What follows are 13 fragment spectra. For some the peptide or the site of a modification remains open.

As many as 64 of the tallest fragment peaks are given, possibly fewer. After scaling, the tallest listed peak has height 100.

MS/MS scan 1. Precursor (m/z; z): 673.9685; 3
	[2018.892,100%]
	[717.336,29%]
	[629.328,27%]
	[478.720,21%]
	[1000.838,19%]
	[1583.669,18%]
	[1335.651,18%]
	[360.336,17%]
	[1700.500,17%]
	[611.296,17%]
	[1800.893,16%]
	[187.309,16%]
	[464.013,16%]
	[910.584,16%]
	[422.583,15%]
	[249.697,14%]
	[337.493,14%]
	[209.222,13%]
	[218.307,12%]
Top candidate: AM[Oxidation]ETHPDKHPDDPDAQAK via the M+1 peak (60%)
Neutral mass: 2018.884 Da (M+1 peak)
Assigned peaks:
m/z 478.720: y9(2+)
m/z 611.296: y11(2+)
m/z 629.328: y6
m/z 717.336: y13(2+)
m/z 2018.892: precursor

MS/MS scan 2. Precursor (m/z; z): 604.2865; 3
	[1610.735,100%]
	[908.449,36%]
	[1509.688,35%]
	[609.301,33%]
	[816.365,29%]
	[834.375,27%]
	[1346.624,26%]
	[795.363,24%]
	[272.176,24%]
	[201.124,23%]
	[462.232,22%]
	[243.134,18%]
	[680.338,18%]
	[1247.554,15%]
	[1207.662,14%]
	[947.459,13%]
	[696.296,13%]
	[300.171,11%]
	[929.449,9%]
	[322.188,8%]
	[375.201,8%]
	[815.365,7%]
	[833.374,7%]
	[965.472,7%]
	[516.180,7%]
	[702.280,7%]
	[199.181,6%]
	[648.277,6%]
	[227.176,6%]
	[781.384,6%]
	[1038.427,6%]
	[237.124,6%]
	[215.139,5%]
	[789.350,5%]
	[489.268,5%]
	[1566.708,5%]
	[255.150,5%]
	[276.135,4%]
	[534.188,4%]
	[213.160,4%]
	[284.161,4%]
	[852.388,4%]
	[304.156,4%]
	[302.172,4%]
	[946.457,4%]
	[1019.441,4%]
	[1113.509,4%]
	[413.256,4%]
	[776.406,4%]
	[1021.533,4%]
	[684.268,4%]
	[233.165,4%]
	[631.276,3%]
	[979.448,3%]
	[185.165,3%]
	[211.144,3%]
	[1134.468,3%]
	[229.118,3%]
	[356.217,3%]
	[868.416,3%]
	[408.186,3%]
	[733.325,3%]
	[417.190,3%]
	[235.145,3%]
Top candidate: SLTYVLDESTAFSAER + a sodium ion in place of a proton (+21.982 Da) (site open) (90%)
Species: Saccharomyces cerevisiae
Neutral mass: 1809.838 Da
Assigned peaks:
m/z 185.165: internal-VL-CO
m/z 201.124: b2
m/z 213.160: internal-VL
m/z 215.139: internal-LT
m/z 229.118: internal-LD
m/z 284.161: b3-H2O
m/z 302.172: b3
m/z 375.201: y3
m/z 462.232: y4
m/z 609.301: y5
m/z 680.338: y6
m/z 781.384: y7
m/z 868.416: y8
m/z 1019.441: y9
m/z 1113.509: b10-H2O
m/z 1134.468: y10
m/z 1247.554: y11
m/z 1346.624: y12
m/z 1509.688: y13
m/z 1610.735: y14

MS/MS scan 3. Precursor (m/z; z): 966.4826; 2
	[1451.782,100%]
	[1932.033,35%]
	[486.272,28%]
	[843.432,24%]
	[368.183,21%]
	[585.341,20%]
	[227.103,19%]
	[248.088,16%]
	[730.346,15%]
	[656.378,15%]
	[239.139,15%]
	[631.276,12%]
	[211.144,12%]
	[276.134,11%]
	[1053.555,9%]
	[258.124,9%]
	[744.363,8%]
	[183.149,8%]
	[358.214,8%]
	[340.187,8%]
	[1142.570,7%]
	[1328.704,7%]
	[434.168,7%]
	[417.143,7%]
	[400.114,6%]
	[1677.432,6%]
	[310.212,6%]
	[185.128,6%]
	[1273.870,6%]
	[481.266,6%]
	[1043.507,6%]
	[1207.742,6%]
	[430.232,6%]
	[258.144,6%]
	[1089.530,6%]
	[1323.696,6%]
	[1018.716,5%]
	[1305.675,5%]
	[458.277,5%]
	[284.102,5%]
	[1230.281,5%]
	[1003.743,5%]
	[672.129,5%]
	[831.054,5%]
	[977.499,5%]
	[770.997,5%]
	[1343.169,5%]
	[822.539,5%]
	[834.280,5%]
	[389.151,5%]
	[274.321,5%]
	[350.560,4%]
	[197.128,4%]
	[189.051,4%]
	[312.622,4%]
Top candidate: IGMAEEIVPLFQVAWND (90%)
Chemical formula: C89H134N20O26S
Theoretical neutral mass: 1930.9499 Da
Mass error: +0.4 ppm
Matched intensity: 16%
Species: Saccharomyces cerevisiae
Neutral mass: 1930.951 Da
Cleavage: one end was not made by the enzyme
Assigned peaks:
m/z 248.088: y2
m/z 417.143: y3-NH3
m/z 434.168: y3
m/z 631.276: b6
m/z 744.363: b7
m/z 843.432: b8
m/z 1053.555: b10
m/z 1089.530: y9
m/z 1328.704: b12

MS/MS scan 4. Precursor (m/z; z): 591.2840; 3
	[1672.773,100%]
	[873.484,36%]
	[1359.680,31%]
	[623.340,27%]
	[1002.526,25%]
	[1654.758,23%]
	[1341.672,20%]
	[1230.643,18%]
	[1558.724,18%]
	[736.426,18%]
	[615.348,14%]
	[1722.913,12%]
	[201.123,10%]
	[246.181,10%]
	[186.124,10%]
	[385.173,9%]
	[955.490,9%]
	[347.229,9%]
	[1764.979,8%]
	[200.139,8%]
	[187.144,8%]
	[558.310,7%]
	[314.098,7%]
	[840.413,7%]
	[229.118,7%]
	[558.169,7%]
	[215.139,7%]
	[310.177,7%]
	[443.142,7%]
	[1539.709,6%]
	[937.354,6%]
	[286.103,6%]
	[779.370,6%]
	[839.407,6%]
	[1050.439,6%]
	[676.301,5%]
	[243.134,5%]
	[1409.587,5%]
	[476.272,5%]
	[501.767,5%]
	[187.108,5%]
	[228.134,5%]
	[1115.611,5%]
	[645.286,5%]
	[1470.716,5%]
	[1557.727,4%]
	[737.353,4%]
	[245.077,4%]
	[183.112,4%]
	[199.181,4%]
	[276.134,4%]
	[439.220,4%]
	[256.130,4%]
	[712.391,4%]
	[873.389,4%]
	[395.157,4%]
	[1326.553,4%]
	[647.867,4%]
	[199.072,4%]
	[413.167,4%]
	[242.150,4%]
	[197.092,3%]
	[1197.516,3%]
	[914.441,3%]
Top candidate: VDSE[Dehydrated]EDIEHIFETVK (45%); or VDS[Dehydrated]EEDIEHIFETVK (30%); or VD[Dehydrated]SEEDIEHIFETVK (10%)
Species: Saccharomyces cerevisiae
Neutral mass: 1770.830 Da
Assigned peaks, taking the likeliest candidate:
m/z 183.112: internal-TV-H2O
m/z 187.108: a2
m/z 197.092: b2-H2O
m/z 199.072: internal-SE[Dehydrated]
m/z 201.123: internal-TV
m/z 215.139: internal-IE-CO
m/z 229.118: internal-DI
m/z 243.134: internal-IE
m/z 245.077: internal-ED
m/z 246.181: y2
m/z 314.098: internal-DSE[Dehydrated]
m/z 347.229: y3
m/z 385.173: a4
m/z 395.157: b4-H2O
m/z 413.167: b4
m/z 443.142: internal-DSE[Dehydrated]E
m/z 476.272: y4
m/z 501.767: y8(2+)
m/z 558.310: y9(2+)
m/z 623.340: y5
m/z 736.426: y6
m/z 779.370: y13(2+)
m/z 873.484: y7
m/z 1002.526: y8
m/z 1115.611: y9
m/z 1230.643: y10
m/z 1341.672: y11-H2O
m/z 1359.680: y11
m/z 1470.716: y12
m/z 1654.758: y14-H2O
m/z 1672.773: y14

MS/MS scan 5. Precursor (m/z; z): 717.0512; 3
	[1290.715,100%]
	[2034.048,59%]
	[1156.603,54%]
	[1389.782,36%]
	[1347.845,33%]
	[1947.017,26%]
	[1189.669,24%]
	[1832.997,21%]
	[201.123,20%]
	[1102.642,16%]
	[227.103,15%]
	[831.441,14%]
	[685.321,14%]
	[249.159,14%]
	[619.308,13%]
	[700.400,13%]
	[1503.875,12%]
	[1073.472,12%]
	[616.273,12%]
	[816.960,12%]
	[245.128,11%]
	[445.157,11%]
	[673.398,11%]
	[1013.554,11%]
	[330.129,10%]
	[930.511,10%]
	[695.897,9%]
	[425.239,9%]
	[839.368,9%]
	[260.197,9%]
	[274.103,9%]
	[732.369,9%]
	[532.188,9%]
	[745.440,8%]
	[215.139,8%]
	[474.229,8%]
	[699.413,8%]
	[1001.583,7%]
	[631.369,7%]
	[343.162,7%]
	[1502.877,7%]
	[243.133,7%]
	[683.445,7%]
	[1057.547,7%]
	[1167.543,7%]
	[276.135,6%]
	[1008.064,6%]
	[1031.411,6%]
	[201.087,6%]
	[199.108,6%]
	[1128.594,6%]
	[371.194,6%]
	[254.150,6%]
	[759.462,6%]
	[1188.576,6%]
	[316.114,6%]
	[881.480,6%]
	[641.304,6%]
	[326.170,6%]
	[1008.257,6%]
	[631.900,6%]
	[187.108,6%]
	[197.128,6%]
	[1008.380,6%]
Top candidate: ISDAEELVTSTELKLEELK via the M+2 peak (99%)
Chemical formula: C93H159N21O36
Theoretical neutral mass: 2146.1257 Da
Matched intensity: 43%
Species: Saccharomyces cerevisiae
Neutral mass: 2148.132 Da (M+2 peak)
Assigned peaks:
m/z 201.123: b2
m/z 260.197: y2
m/z 274.103: internal-SDA
m/z 316.114: internal-DAE
m/z 330.129: internal-AEE
m/z 445.157: internal-DAEE
m/z 631.369: y5
m/z 759.462: y6
m/z 1001.583: y8
m/z 1102.642: y9
m/z 1189.669: y10
m/z 1290.715: y11
m/z 1389.782: y12
m/z 1502.877: y13
m/z 1503.875: y13 isotope
m/z 1947.017: y17
m/z 2034.048: y18

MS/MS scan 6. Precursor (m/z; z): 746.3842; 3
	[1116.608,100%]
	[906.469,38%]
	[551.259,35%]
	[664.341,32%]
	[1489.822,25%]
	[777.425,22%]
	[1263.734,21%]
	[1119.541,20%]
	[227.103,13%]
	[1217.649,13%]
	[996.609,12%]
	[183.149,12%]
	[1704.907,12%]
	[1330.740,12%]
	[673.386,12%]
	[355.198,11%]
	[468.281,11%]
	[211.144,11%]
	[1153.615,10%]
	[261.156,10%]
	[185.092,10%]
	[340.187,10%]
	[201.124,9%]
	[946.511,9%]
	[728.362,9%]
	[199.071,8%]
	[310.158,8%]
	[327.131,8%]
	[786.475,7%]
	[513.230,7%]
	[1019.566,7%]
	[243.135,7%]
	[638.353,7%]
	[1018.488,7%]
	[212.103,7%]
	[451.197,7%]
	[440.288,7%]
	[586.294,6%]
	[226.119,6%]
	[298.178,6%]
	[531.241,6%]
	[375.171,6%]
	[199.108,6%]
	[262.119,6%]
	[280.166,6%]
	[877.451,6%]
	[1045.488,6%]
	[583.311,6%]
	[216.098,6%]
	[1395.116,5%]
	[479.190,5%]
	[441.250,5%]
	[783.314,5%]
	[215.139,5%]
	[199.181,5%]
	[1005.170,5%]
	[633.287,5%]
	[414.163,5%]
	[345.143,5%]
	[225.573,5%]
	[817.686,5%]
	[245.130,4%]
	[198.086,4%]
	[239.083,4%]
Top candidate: DTQSVMDKLTPLELLNFDR via the M+2 peak (99%)
Chemical formula: C97H159N25O33S
Theoretical neutral mass: 2234.1253 Da
Matched intensity: 58%
Species: Saccharomyces cerevisiae
Neutral mass: 2236.131 Da (M+2 peak)
Assigned peaks:
m/z 183.149: internal-PL-CO
m/z 198.086: internal-QS-H2O
m/z 199.071: b2-H2O
m/z 199.108: internal-TP
m/z 211.144: internal-PL
m/z 215.139: internal-LT
m/z 216.098: internal-QS
m/z 243.135: internal-LE
m/z 262.119: internal-NF
m/z 327.131: b3-H2O
m/z 340.187: internal-PLE
m/z 345.143: b3
m/z 375.171: internal-MDK
m/z 414.163: b4-H2O
m/z 440.288: internal-KLTP
m/z 513.230: b5-H2O
m/z 531.241: b5
m/z 551.259: y4
m/z 664.341: y5
m/z 777.425: y6
m/z 906.469: y7
m/z 1018.488: b9
m/z 1019.566: y8
m/z 1116.608: y9
m/z 1119.541: b10
m/z 1217.649: y10
m/z 1330.740: y11
m/z 1704.907: y14

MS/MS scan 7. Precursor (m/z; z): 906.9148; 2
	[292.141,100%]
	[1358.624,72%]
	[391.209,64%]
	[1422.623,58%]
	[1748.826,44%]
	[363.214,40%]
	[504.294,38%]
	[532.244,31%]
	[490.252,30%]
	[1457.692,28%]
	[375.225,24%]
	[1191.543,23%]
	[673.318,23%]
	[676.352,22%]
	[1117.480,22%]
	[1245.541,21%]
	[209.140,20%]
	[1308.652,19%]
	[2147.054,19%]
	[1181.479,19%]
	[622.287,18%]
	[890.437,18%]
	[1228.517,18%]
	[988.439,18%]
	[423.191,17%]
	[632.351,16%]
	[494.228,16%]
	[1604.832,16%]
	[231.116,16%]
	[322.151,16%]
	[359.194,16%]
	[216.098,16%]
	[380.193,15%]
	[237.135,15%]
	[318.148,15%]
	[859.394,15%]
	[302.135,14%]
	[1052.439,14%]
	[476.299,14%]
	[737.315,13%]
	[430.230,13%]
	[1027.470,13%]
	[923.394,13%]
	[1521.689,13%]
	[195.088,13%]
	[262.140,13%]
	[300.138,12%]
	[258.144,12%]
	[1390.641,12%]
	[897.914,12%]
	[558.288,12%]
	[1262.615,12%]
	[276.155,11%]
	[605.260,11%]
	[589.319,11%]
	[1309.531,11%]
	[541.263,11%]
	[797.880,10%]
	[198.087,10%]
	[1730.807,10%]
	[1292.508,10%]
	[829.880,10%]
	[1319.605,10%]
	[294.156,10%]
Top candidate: PGHVLQEEWDQAM[Oxidation]EK (99%)
Chemical formula: C78H117N21O27S
Theoretical neutral mass: 1811.8148 Da
Mass error: +0.1 ppm
Matched intensity: 69%
Species: Saccharomyces cerevisiae
Neutral mass: 1811.815 Da
Assigned peaks:
m/z 195.088: internal-GH
m/z 209.140: internal-HV-CO
m/z 237.135: internal-HV
m/z 258.144: y2-H2O
m/z 276.155: y2
m/z 292.141: b3
m/z 294.156: internal-GHV
m/z 359.194: y3-CH4SO
m/z 363.214: a4
m/z 391.209: b4
m/z 423.191: y3
m/z 430.230: y4-CH4SO
m/z 476.299: a5
m/z 494.228: y4
m/z 504.294: b5
m/z 558.288: y5-CH4SO
m/z 605.260: y5-NH3
m/z 622.287: y5
m/z 632.351: b6
m/z 673.318: y6-CH4SO
m/z 737.315: y6
m/z 797.880: y13-CH4SO(2+)
m/z 829.880: y13(2+)
m/z 859.394: y7-CH4SO
m/z 890.437: b8
m/z 897.914: precursor-H2O(2+)
m/z 923.394: y7
m/z 988.439: y8-CH4SO
m/z 1052.439: y8
m/z 1117.480: y9-CH4SO
m/z 1181.479: y9
m/z 1191.543: b10
m/z 1245.541: y10-CH4SO
m/z 1292.508: y10-NH3
m/z 1309.531: y10
m/z 1319.605: b11
m/z 1358.624: y11-CH4SO
m/z 1390.641: b12
m/z 1422.623: y11
m/z 1457.692: y12-CH4SO
m/z 1521.689: y12

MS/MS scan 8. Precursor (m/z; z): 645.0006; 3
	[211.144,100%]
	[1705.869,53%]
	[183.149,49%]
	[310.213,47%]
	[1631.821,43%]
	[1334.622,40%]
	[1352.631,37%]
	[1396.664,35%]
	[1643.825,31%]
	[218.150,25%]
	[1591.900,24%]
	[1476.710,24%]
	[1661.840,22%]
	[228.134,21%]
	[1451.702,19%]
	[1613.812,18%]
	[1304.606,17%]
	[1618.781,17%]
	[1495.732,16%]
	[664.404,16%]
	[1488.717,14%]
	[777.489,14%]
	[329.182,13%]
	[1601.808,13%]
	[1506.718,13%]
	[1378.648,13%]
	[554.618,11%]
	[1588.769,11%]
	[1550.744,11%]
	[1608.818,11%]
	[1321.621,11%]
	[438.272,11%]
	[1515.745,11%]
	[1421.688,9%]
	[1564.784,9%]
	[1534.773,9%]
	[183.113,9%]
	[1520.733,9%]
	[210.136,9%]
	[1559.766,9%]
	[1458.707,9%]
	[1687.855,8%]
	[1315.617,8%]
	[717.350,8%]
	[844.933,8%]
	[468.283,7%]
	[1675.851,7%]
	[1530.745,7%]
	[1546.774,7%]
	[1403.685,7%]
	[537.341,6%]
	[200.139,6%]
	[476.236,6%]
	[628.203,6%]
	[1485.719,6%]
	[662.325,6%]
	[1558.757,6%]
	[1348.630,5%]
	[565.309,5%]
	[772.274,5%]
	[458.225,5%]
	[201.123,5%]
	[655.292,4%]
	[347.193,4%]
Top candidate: unassigned
Neutral mass: 1931.980 Da

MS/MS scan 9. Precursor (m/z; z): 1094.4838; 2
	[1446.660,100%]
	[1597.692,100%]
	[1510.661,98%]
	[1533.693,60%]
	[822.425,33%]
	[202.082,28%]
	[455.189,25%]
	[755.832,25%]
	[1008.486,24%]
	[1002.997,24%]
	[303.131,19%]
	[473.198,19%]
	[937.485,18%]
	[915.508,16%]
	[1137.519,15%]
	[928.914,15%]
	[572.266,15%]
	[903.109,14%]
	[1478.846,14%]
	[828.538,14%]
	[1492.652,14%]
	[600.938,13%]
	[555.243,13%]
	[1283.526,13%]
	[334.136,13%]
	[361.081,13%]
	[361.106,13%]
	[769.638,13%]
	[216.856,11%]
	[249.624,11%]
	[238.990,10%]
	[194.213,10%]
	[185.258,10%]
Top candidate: SNTSTVSPM[Oxidation]EEADTKETSEK via the M+1 peak (90%)
Chemical formula: C86H143N23O41S
Theoretical neutral mass: 2185.9533 Da
Matched intensity: 66%
Species: Saccharomyces cerevisiae
Neutral mass: 2186.953 Da (M+1 peak)
Assigned peaks:
m/z 202.082: b2
m/z 303.131: b3
m/z 473.198: b5-H2O
m/z 572.266: b6-H2O
m/z 755.832: y13(2+)
m/z 822.425: y7
m/z 1008.486: y9
m/z 1137.519: y10
m/z 1446.660: y13-CH4SO
m/z 1492.652: y13-H2O
m/z 1510.661: y13
m/z 1533.693: y14-CH4SO
m/z 1597.692: y14

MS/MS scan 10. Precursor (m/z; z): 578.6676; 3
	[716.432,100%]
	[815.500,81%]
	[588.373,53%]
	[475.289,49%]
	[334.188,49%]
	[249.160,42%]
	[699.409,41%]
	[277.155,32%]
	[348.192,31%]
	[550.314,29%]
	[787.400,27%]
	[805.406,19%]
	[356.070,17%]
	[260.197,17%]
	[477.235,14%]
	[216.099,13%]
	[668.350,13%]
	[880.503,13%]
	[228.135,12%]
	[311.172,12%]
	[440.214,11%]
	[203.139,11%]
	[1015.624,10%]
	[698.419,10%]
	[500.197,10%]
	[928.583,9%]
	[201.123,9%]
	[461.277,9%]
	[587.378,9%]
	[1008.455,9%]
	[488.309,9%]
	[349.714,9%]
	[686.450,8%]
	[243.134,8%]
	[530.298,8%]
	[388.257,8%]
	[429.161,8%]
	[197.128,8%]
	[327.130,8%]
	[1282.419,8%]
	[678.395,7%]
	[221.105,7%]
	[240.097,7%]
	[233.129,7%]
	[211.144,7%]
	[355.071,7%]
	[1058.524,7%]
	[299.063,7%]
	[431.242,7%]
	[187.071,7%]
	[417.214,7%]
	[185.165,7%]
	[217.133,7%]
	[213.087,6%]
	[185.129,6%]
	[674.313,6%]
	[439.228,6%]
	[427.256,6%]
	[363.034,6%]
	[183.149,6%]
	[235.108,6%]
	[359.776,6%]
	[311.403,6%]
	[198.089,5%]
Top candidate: IYAIEQSLVQLSQLK via the M+1 peak (99%)
Chemical formula: C79H133N19O24
Theoretical neutral mass: 1731.9771 Da
Matched intensity: 62%
Species: Saccharomyces cerevisiae
Neutral mass: 1732.981 Da (M+1 peak)
Assigned peaks:
m/z 185.129: internal-AI
m/z 198.089: internal-QS-H2O
m/z 201.123: internal-SL
m/z 216.099: internal-QS
m/z 228.135: internal-VQ
m/z 235.108: internal-YA
m/z 243.134: internal-IE
m/z 249.160: a2
m/z 260.197: y2
m/z 277.155: b2
m/z 348.192: b3
m/z 349.714: y6-H2O(2+)
m/z 388.257: y3
m/z 461.277: b4
m/z 475.289: y4
m/z 477.235: internal-YAIE
m/z 588.373: y5
m/z 698.419: y6-H2O
m/z 699.409: y6-NH3
m/z 716.432: y6
m/z 787.400: b7-H2O
m/z 805.406: b7
m/z 815.500: y7
m/z 928.583: y8
m/z 1015.624: y9

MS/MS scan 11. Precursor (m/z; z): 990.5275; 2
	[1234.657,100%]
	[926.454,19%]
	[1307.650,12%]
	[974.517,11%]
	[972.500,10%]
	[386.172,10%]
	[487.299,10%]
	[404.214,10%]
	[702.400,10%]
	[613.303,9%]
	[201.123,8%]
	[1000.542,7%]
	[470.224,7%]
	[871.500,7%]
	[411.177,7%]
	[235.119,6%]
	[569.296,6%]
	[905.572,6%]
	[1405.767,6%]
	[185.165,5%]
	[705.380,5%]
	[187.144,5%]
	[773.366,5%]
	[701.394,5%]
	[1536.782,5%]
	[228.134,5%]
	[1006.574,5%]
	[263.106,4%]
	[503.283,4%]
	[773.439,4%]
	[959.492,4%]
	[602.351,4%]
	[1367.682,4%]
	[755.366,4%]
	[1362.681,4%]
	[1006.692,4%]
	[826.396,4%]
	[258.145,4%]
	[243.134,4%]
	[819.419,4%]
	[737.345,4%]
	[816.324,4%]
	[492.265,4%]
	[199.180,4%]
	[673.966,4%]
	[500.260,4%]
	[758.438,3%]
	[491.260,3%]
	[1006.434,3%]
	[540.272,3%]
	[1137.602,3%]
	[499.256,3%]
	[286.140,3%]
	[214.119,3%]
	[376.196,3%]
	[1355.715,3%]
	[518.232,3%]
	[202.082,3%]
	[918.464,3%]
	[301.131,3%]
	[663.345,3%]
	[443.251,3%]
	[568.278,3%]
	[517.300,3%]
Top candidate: SLLEMGIPHEVAVDALQR via the M+2 peak (90%)
Chemical formula: C86H144N24O27S
Theoretical neutral mass: 1977.0353 Da
Matched intensity: 39%
Species: Saccharomyces cerevisiae
Neutral mass: 1979.040 Da (M+2 peak)
Assigned peaks:
m/z 201.123: b2
m/z 286.140: internal-AVD
m/z 443.251: b4
m/z 487.299: y4
m/z 492.265: y9-NH3(2+)
m/z 613.303: b6-H2O
m/z 701.394: y6
m/z 702.400: y6 isotope
m/z 871.500: y8
m/z 1000.542: y9
m/z 1137.602: y10
m/z 1234.657: y11

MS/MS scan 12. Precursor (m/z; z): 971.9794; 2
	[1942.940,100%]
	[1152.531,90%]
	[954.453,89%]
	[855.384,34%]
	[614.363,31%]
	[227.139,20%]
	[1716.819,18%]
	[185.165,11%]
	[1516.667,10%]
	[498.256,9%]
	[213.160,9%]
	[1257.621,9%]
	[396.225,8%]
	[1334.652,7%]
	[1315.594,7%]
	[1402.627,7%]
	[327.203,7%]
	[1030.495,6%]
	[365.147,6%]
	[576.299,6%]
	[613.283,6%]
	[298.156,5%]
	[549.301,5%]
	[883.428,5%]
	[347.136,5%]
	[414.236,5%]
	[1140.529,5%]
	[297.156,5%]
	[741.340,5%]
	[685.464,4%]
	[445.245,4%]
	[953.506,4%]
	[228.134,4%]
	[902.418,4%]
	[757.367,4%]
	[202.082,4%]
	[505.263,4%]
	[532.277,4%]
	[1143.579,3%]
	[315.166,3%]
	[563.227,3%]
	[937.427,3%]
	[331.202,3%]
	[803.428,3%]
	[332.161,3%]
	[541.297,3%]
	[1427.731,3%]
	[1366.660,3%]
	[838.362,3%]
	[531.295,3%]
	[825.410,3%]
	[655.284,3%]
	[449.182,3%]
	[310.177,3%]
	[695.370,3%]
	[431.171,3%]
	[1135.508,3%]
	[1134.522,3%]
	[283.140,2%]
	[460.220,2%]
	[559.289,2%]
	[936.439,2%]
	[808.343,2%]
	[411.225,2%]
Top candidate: SPESNGLNLFSSNSGYLR via the M+1 peak (50%); or SPESN[Deamidated]GLNLFSSNSGYLR (10%)
Neutral mass: 1941.944 Da (M+1 peak)
Assigned peaks, taking the likeliest candidate:
m/z 883.428: y8
m/z 1030.495: y9
m/z 1143.579: y10
m/z 1257.621: y11
m/z 1427.731: y13

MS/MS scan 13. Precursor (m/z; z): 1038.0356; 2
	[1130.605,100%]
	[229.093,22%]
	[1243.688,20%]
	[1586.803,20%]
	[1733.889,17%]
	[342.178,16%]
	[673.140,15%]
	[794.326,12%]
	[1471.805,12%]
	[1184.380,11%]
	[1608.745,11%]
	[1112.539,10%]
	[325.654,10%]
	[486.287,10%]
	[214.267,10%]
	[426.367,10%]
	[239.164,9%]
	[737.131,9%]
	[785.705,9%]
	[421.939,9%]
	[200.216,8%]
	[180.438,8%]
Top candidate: NNIFDDILPEMLLQRPF (90%)
Chemical formula: C95H147N23O27S
Theoretical neutral mass: 2074.0557 Da
Mass error: +0.4 ppm
Matched intensity: 52%
Species: Saccharomyces cerevisiae
Neutral mass: 2074.057 Da
Cleavage: one end was not made by the enzyme
Assigned peaks:
m/z 229.093: b2
m/z 342.178: b3
m/z 1130.605: y9
m/z 1243.688: y10
m/z 1471.805: y12
m/z 1733.889: y14

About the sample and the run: organism=Saccharomyces cerevisiae. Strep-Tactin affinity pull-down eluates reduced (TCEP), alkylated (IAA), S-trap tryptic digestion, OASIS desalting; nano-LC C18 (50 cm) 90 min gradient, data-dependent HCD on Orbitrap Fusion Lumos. The digest was prepared with trypsin. The instrument in this experiment was Orbitrap Fusion Lumos. Note that fragments of known charge are reported as if singly charged.